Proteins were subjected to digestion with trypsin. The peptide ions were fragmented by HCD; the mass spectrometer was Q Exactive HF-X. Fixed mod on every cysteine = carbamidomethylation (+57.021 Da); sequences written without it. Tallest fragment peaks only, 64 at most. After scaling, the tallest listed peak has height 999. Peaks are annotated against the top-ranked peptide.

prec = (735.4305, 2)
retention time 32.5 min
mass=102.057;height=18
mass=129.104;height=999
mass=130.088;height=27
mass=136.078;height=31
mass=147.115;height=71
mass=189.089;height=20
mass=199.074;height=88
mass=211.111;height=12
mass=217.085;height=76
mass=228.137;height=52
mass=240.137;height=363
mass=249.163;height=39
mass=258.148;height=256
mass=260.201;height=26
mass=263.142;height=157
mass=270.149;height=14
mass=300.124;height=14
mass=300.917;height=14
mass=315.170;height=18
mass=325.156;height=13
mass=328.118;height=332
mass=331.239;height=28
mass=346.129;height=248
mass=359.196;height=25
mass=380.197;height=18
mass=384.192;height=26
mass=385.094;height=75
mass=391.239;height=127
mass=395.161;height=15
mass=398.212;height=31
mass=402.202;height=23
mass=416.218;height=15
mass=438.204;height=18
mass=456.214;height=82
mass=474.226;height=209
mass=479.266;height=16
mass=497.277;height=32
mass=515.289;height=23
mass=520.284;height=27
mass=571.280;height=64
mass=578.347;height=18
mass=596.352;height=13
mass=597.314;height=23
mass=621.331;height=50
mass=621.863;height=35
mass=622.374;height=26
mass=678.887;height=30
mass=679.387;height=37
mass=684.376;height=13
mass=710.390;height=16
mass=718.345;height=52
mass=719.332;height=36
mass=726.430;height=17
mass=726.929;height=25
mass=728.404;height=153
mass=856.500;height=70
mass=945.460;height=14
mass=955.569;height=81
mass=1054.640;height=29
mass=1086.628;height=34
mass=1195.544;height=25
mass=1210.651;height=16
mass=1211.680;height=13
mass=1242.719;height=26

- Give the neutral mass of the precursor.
  1468.846 Da, calculated as (m/z − 1.00728) × 2.

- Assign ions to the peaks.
    147.115 y1 +K
  260.201 y2 +I
  331.239 y3 +A
  728.404 y7
  856.500 y8 +K
  955.569 y9 +V
  1054.640 y10 +V
  578.347 y11(2+) +T
  1242.719 y12 +S
  621.863 y12(2+)
  678.887 y13(2+) +N
  228.137 b2 +IN
  315.170 b3 +S
  416.218 b4 +T
  515.289 b5 +V
  1210.651 b12
  129.104 y1-H2O
  130.088 y1-NH3
  710.390 y7-H2O
  211.111 b2-NH3
  398.212 b4-H2O
  497.277 b5-H2O
  596.352 b6-H2O
  597.314 b12-NH3(2+)
  726.430 prec-H2O(2+)
  679.387 y13(2+) M+1
  726.929 prec-H2O(2+) M+1

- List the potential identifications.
  INSTVVKPANDAIK
Posterior probability: 99%
Runners-up: none close